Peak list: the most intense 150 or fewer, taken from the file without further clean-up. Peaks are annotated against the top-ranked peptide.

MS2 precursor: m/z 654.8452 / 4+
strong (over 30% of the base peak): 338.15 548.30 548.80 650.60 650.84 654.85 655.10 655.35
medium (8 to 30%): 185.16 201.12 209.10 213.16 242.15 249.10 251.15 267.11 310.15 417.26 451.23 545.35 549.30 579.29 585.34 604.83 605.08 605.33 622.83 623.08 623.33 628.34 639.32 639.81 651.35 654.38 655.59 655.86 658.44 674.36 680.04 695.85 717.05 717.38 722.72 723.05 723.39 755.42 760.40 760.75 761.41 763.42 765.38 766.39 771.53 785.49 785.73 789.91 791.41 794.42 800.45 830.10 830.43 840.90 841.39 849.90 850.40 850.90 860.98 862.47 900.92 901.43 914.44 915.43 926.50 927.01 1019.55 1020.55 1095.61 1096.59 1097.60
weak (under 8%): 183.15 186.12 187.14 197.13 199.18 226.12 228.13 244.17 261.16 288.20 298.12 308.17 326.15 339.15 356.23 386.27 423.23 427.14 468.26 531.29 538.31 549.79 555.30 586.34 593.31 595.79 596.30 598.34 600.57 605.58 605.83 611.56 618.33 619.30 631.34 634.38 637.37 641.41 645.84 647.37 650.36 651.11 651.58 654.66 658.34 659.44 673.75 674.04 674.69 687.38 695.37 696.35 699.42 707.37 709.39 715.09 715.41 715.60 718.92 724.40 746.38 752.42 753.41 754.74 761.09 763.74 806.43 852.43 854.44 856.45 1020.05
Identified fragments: 261.16 is y2 | 417.26 is y3 | 545.35 is y4 | 658.44 is y5 | 771.53 is y6 | 386.27 is y6(2+) | 860.98 is y14(2+) | 926.50 is y15(2+) | 1019.55 is y16(2+) | 680.04 is y16(3+) | 722.72 is y17(3+) | 760.40 is y18(3+) | 604.83 is y19(4+) | 338.15 is b3 | 451.23 is b4 | 226.12 is b4(2+) | 579.29 is b5 | 765.38 is b6 | 849.90 is b14(2+) | 641.41 is y5-NH3 | 618.33 is y10-NH3(2+) | 753.41 is y12-NH3(2+) | 840.90 is b14-H2O(2+) | 841.39 is b14-NH3(2+) | 914.44 is b15-H2O(2+) | 310.15 is a3 | 423.23 is a4 | 650.36 is prec-H2O(4+) | 650.60 is prec-NH3(4+) | 654.85 is prec(4+) | 339.15 is b3 M+1 | 605.08 is y19(4+) M+1 | 605.33 is y19(4+) M+2 | 605.58 is y19(4+) M+3 | 650.84 is prec-NH3(4+) M+1 | 655.10 is prec(4+) M+1 | 655.35 is prec(4+) M+2 | 659.44 is y5 M+1 | 723.05 is y17(3+) M+1 | 723.39 is y17(3+) M+2 | 850.40 is b14(2+) M+1 | 850.90 is b14(2+) M+2 | 927.01 is y15(2+) M+1 | 1020.05 is y16(2+) M+1 | 1020.55 is y16(2+) M+2
Possible identities: {"[+42.0106]-SAHLQWMVVRNC[+57.0215]SSFLIKRNK": 0.99}
Mods: acetylation on the N-terminus and carbamidomethylation on C12 | Precursor error: -2.3 ppm | Intensity explained: 44% | Backbone bonds with an ion: 12 of 20 | From protein: Large ribosomal subunit protein eL28 (Rpl28, P41105) | Position in protein: 2-22 | Protein's organism: Mus musculus | Observed mass: 2615.352 Da | Residues whose order the peaks leave open: S1-A2, V8-S14, N20-K21

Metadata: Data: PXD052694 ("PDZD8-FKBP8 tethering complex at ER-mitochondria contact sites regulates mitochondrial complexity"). Sampled organism(s): Mus musculus. Proteolysis was carried out with trypsin. These spectra were measured on Q Exactive.